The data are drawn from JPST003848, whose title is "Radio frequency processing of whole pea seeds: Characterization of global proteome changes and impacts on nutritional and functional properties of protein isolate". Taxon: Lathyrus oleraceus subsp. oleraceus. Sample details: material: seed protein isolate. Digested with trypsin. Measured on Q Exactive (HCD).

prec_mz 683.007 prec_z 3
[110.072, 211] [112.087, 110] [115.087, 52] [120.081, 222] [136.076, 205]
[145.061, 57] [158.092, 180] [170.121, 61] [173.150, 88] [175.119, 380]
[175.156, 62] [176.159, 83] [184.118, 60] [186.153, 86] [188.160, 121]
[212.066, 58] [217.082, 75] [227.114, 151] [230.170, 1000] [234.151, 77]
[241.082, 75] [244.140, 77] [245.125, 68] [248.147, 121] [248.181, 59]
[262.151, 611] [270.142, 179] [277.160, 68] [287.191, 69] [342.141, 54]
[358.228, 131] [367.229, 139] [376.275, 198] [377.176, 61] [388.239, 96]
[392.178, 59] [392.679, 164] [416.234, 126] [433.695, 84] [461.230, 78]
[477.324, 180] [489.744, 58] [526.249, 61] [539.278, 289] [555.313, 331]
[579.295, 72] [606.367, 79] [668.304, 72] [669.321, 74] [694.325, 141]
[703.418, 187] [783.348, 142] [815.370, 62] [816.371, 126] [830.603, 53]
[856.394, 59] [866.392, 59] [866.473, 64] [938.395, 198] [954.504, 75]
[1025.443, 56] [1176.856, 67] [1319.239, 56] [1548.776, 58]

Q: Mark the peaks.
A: y1 +K[+229.1629] at 376.28, y2 +T at 477.32, y3 +E at 606.37, y4 +P at 703.42, y5 +Y at 866.47, y7 2+ +SR at 555.31, b1 +[+229.1629]-G at 287.19, b2 +E at 416.23, b3 +Y at 579.30, b4 +D at 694.33, b6 +ED at 938.40, a2 at 388.24, immonium R-NH3 at 112.09, immonium Y at 136.08, cleaved tag at 230.17

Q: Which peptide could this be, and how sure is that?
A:
1. [+229.1629]-GEYDEDSRYPETK[+229.1629], probability 99%